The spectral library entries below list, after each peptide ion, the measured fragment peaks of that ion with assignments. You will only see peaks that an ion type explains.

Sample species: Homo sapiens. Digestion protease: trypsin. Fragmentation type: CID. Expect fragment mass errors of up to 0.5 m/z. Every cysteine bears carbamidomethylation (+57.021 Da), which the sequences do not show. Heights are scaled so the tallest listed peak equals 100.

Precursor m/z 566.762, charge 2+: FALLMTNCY
<pre>
mz=557.2; y=100.0; annotation=y4+
mz=576.3; y=52.7; annotation=b5+
mz=456.1; y=43.0; annotation=y3+
mz=677.4; y=42.5; annotation=b6+
mz=688.3; y=34.8; annotation=y5+
mz=445.3; y=26.5; annotation=b4+
mz=951.4; y=14.0; annotation=b8+
mz=689.3; y=13.2; annotation=y5+ M+1
mz=801.3; y=10.6; annotation=y6+
mz=332.2; y=10.5; annotation=b3+
mz=540.3; y=10.0; annotation=y4-NH3+
mz=342.1; y=9.5; annotation=y2+
mz=577.4; y=8.4; annotation=b5+ M+1
mz=678.4; y=8.3; annotation=b6+ M+1
mz=791.4; y=5.7; annotation=b7+
mz=659.3; y=5.6; annotation=b6-H2O+
mz=446.3; y=3.7; annotation=b4+ M+1
mz=457.1; y=3.4; annotation=y3+ M+1
mz=952.4; y=3.2; annotation=b8+ M+1
mz=219.1; y=3.2; annotation=b2+
mz=660.4; y=3.2; annotation=b6-H2O+ M+1
mz=182.1; y=2.8; annotation=y1+
mz=784.3; y=2.6; annotation=y6-NH3+
mz=649.3; y=2.3; annotation=a6+
</pre>
Reliability: 99%

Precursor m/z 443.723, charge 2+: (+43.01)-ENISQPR
<pre>
mz=487.3; y=100.0; annotation=y4+
mz=400.2; y=96.0; annotation=y3+ or b3+
mz=434.6; y=95.0; annotation=parent-H2O++
mz=272.2; y=46.2; annotation=y2+
mz=714.4; y=17.5; annotation=y6+
mz=372.2; y=17.0; annotation=a3+
mz=615.3; y=16.3; annotation=b5+
mz=488.3; y=14.3; annotation=y4+ M+1
mz=173.1; y=6.5; annotation=b1+
mz=600.4; y=6.2; annotation=y5+
mz=287.2; y=5.8; annotation=b2+
mz=715.4; y=4.9; annotation=y6+ M+1
mz=597.2; y=4.5; annotation=b5-H2O+
mz=616.3; y=3.9; annotation=b5+ M+1
</pre>
Reliability: 90%